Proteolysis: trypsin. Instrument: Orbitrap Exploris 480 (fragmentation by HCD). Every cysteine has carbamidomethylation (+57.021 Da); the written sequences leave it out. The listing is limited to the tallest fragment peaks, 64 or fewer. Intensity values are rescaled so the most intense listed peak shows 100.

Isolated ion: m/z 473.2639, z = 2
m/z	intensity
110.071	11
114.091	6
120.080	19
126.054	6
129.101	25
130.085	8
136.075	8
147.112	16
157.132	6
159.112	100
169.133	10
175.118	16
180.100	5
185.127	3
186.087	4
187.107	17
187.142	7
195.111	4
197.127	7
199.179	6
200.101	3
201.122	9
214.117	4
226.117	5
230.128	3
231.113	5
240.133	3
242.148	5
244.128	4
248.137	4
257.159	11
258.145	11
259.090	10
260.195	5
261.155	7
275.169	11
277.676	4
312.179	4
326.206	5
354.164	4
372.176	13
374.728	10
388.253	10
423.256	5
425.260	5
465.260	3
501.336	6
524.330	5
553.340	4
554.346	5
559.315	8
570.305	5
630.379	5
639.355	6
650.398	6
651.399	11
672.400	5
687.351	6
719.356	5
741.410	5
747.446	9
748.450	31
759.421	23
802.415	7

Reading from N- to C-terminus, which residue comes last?
Lysine (K)

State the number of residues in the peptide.
Its length is 8 residues.

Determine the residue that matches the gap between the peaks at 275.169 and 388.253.
Observed 113.084, residue mass 113.084, matched to leucine or isoleucine (L/I).

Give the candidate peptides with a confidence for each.
#1 SVEEIIQK (0.99)

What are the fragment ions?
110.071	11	?
114.091	6	?
120.080	19	?
126.054	6	?
129.101	25	y1-H2O
130.085	8	y1-NH3
136.075	8	?
147.112	16	y1
157.132	6	?
159.112	100	a2
169.133	10	?
175.118	16	?
180.100	5	?
185.127	3	?
186.087	4	?
187.107	17	b2
187.142	7	?
195.111	4	?
197.127	7	?
199.179	6	?
200.101	3	?
201.122	9	?
214.117	4	?
226.117	5	?
230.128	3	?
231.113	5	?
240.133	3	?
242.148	5	?
244.128	4	?
248.137	4	?
257.159	11	y2-H2O
258.145	11	y2-NH3
259.090	10	?
260.195	5	?
261.155	7	?
275.169	11	y2
277.676	4	?
312.179	4	?
326.206	5	?
354.164	4	EEI-H2O internal
372.176	13	EEI internal
374.728	10	?
388.253	10	y3
423.256	5	?
425.260	5	?
465.260	3	?
501.336	6	y4
524.330	5	?
553.340	4	?
554.346	5	?
559.315	8	?
570.305	5	?
630.379	5	y5
639.355	6	?
650.398	6	?
651.399	11	?
672.400	5	?
687.351	6	?
719.356	5	?
741.410	5	y6-H2O
747.446	9	?
748.450	31	?
759.421	23	y6
802.415	7	?